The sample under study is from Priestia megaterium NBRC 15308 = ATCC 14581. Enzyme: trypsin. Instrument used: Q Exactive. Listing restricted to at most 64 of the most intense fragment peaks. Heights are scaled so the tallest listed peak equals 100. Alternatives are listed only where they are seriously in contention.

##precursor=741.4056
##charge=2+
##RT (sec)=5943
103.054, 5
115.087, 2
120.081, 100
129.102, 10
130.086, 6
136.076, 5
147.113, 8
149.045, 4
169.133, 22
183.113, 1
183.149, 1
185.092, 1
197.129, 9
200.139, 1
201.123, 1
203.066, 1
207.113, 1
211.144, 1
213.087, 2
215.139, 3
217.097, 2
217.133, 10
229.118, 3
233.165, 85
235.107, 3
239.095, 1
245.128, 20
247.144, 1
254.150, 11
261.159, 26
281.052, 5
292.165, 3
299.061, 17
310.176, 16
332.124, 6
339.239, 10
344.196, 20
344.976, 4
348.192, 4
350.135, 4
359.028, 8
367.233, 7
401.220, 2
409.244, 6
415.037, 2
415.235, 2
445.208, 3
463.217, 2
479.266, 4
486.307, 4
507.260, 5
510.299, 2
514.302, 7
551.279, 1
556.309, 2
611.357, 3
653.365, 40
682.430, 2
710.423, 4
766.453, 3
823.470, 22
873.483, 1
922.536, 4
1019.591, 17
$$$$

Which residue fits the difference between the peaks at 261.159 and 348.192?
A residue mass of 87.032, that of serine (S), matches the observed gap of 87.033.

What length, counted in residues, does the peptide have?
It contains 13 residues.

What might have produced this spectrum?
LFSDPVGLPFVYK
Probability: 99%

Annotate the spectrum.
  147.113 y(1) +K
  310.176 y(2) +Y
  409.244 y(3) +V
  556.309 y(4) +F
  653.365 y(5) +P
  766.453 y(6) +L
  823.470 y(7) +G
  922.536 y(8) +V
  1019.591 y(9) +P
  510.299 y(9)²⁺
  261.159 b(2) +LF
  348.192 b(3) +S
  463.217 b(4) +D
  129.102 y(1)-H2O
  130.086 y(1)-NH3
  292.165 y(2)-H2O
  445.208 b(4)-H2O
  233.165 a(2)
  169.133 internal PV-CO
  183.149 internal LP-CO
  185.092 internal DP-CO
  197.129 internal PV
  203.066 internal SD
  207.113 internal FS-CO
  211.144 internal LP
  213.087 internal DP
  217.097 internal FS-H2O
  217.133 internal PF-CO
  235.107 internal FS
  245.128 internal PF
  247.144 internal FV
  254.150 internal PVG
  332.124 internal FSD-H2O
  344.196 internal PFV
  350.135 internal FSD
  367.233 internal PVGL
  415.235 internal GLPF
  507.260 internal PFVY
  611.357 internal PVGLPF
  120.081 Imm-F
  136.076 Imm-Y

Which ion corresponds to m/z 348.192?
You are looking at b(3) at m/z 348.192, which corresponds to the first 3 residues (LFS), charge 1+.

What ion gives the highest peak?
m/z 120.081 represents Imm-F, namely the immonium ion of phenylalanine.